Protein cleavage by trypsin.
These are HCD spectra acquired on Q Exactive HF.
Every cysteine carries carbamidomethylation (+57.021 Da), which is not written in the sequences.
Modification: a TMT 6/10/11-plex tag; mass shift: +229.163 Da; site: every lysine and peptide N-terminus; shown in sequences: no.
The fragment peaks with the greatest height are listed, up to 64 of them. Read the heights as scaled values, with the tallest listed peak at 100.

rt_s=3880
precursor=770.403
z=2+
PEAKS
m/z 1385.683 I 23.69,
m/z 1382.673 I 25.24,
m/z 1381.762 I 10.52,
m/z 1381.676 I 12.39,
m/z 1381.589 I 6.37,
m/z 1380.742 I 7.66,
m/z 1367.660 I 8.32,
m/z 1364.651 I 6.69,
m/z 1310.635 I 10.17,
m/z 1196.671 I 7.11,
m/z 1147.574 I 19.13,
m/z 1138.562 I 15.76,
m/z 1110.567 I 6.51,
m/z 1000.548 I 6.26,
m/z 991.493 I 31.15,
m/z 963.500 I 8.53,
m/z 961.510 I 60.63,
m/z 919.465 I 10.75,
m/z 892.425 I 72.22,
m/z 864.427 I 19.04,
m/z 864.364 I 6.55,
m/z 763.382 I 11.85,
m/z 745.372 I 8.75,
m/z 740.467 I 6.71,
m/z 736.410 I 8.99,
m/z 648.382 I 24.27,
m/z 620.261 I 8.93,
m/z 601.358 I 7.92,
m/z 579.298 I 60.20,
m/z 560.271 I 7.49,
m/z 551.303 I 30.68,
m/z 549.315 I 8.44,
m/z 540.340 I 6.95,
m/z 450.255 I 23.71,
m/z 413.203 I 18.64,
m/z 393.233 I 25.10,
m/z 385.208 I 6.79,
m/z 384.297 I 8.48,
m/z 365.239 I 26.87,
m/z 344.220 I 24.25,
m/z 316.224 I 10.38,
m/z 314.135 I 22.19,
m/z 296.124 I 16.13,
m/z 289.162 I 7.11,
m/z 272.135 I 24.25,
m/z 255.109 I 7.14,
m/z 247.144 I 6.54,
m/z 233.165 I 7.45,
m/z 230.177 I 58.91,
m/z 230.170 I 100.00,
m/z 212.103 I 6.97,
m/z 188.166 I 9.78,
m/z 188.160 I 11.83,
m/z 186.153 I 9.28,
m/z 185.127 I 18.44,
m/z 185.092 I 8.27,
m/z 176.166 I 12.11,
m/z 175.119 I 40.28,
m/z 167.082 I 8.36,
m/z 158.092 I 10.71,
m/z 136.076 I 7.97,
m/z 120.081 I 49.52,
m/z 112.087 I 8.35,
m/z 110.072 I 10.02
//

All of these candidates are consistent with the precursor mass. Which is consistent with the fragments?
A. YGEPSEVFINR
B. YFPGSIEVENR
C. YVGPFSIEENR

Pick A, YGEPSEVFINR. The counts of b and y ions that match are 13 for A, 4 for B and 6 for C.

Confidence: near certain
Peak annotations: R-NH3 immonium = 112.09; F immonium = 120.08; Y immonium = 136.08; y1-NH3 = 158.09; PS-H2O internal = 167.08; y1 = 175.12; PS internal = 185.09; intact tag = 230.17; VF internal = 247.14; y2-NH3 = 272.14; y2 = 289.16; EPS-H2O internal = 296.12; EPS internal = 314.14; a1 = 365.24; b1 = 393.23; PSEV internal = 413.20; b2 = 450.26; y4 = 549.32; a3 = 551.30; PSEVF internal = 560.27; b3 = 579.30; y5 = 648.38; b5-H2O = 745.37; b5 = 763.38; a6 = 864.43; b6 = 892.43; y8 = 961.51; a7 = 963.50; b7 = 991.49; a8 = 1110.57; b8 = 1138.56; y10 = 1147.57